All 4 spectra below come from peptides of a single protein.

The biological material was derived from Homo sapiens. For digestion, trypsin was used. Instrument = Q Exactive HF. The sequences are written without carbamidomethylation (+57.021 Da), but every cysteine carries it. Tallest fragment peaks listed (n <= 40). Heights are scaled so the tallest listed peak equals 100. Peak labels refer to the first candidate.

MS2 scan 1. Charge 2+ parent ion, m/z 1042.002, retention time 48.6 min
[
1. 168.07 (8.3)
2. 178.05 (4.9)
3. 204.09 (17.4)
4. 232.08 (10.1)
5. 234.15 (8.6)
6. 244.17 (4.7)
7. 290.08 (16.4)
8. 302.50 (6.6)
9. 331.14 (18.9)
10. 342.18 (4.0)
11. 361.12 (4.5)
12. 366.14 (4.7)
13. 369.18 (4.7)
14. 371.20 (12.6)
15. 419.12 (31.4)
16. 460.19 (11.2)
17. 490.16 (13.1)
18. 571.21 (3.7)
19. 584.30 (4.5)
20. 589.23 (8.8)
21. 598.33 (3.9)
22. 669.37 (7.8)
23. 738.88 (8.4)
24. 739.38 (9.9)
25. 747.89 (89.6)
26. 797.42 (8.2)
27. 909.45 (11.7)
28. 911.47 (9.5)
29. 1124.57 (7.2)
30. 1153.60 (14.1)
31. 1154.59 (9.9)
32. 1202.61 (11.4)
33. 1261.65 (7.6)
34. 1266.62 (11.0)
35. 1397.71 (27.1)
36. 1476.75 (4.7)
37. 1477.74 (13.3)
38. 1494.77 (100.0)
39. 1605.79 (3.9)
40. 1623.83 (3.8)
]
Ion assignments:
234.15	y2
371.20	y3
598.33	y5
669.37	y6
797.42	y8
911.47	y9
1153.60	y11
1397.71	y13
1494.77	y14
747.89	y14²⁺
331.14	b3
460.19	b4
589.23	b5
1476.75	y14-H2O
1477.74	y14-NH3
738.88	y14-H2O²⁺
739.38	y14-NH3²⁺
1605.79	y15-H2O
571.21	b5-H2O
232.08	internal AC
290.08	internal CE
342.18	internal PPF
361.12	internal ACE
419.12	internal CEE
490.16	internal ACEE
Putative peptide: VACEEPPFIENGAANLHSK (0.99)

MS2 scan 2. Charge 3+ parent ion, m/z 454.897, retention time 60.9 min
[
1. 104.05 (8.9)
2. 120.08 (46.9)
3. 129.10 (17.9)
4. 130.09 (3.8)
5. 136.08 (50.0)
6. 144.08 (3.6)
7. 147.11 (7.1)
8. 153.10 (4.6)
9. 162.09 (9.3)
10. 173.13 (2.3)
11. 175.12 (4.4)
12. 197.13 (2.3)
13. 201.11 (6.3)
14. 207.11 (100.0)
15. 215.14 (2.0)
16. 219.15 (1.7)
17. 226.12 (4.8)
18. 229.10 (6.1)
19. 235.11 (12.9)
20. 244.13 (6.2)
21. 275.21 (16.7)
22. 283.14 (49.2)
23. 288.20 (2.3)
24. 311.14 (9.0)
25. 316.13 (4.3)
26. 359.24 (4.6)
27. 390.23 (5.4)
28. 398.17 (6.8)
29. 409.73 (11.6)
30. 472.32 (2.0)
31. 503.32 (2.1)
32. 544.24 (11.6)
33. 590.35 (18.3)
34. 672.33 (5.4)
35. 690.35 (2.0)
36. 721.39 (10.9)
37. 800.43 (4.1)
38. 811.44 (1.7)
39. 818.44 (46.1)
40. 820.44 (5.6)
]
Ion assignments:
147.11	y1
275.21	y2
390.23	y3
503.32	y4
590.35	y5
721.39	y6
818.44	y7
409.73	y7²⁺
235.11	b2
398.17	b3
129.10	y1-H2O
130.09	y1-NH3
800.43	y7-H2O
207.11	a2
201.11	internal PM-CO
229.10	internal PM
244.13	internal DK
283.14	internal FY-CO
311.14	internal FY
316.13	internal PMS
544.24	internal PMSID
104.05	imm. M
120.08	imm. F
136.08	imm. Y
Putative peptide: SFYFPMSIDKK (0.99)

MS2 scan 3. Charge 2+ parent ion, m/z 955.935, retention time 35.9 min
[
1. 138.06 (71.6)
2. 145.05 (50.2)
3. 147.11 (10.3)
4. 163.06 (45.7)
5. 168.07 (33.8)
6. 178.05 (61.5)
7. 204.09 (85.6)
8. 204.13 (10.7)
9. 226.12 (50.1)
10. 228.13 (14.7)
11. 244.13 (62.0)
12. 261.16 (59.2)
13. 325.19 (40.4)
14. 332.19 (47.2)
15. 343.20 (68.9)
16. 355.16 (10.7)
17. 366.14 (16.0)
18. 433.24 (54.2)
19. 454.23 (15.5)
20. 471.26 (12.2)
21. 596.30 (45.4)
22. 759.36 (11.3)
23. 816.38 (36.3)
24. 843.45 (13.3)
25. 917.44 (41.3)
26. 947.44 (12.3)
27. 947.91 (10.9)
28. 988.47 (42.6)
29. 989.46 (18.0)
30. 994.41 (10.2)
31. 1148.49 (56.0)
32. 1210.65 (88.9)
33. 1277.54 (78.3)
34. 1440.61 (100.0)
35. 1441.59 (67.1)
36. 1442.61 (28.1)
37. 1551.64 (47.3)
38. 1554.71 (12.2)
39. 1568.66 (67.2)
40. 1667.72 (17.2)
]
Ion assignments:
147.11	y1
204.13	y2
261.16	y3
332.19	y4
433.24	y5
596.30	y6
759.36	y7
816.38	y8
917.44	y9
988.47	y10
1148.49	y11
1277.54	y12
1440.61	y13
1568.66	y14
1667.72	y15
244.13	b2
343.20	b3
471.26	b4
994.41	b8
1551.64	y14-NH3
226.12	b2-H2O
325.19	b3-H2O
454.23	b4-NH3
947.44	precursor-NH3²⁺
228.13	internal VQ
Putative peptide: DKVQYECATGYYTAGGK (0.99)

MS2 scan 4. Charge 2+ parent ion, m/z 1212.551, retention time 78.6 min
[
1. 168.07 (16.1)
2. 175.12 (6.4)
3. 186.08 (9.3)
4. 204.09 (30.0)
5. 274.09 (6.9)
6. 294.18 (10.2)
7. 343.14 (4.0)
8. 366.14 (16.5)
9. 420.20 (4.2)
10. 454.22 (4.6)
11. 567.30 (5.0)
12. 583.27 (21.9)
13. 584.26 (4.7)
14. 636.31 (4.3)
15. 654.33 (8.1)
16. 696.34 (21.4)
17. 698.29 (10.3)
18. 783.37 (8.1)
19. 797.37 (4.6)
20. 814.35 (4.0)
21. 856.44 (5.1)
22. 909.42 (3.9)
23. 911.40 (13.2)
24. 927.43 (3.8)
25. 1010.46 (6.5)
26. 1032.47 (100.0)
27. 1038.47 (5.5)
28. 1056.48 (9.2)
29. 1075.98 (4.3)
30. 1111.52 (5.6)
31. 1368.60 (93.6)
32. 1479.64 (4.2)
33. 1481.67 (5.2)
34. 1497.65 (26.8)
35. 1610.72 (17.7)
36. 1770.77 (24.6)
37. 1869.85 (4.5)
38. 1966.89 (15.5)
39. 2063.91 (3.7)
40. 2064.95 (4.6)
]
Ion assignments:
175.12	y1
420.20	y3
583.27	y4
698.29	y5
797.37	y6
911.40	y7
1010.46	y8
1111.52	y9
1368.60	y11
1497.65	y12
1610.72	y13
1770.77	y14
1869.85	y15
1966.89	y16
2063.91	y17
1032.47	y17²⁺
1075.98	y18²⁺
654.33	b6
814.35	b7
927.43	b8
1056.48	b9
1479.64	y12-H2O
343.14	b3-H2O
636.31	b6-H2O
909.42	b8-H2O
1038.47	b9-H2O
294.18	internal PPV
567.30	internal PPVCL
696.34	internal PPVCLE
Putative peptide: WSSPPVCLEPCTVNVDYMNR (0.90)

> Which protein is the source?
Coagulation factor XIII B chain (F13B, P05160).

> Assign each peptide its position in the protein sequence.
SFYFPMSIDKK (44-54), DKVQYECATGYYTAGGK (174-190), VACEEPPFIENGAANLHSK (334-352), WSSPPVCLEPCTVNVDYMNR (444-463).

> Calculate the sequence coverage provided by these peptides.
67 of 661 residues covered (10%).